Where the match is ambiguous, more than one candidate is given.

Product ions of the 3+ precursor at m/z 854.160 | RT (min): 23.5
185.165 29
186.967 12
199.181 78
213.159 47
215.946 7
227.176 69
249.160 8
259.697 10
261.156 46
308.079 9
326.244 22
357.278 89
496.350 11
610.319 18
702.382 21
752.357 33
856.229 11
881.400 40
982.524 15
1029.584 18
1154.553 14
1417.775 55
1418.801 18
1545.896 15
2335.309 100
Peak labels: 261.156 = y2, 610.319 = y5, 1417.775 = y12, 1545.896 = y13, 1029.584 = y18 2+, 227.176 = b2, 199.181 = a2
Putative IDs:
  ILYLLDNGIKPEEILLLTFTNK (confidence 0.90)
Modified residues: none
Chemical formula: C121H198N26O34
Calculated mass: 2559.4564 Da
Stretches of unproven order: Y3-L4, L5-I9, P11-L17, T18-T20, N21-K22

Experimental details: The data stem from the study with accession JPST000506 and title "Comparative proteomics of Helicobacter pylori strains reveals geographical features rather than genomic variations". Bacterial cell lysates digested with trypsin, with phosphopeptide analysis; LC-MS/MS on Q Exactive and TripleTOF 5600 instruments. Sample details: organism: Helicobacter pylori. Proteins were digested with trypsin.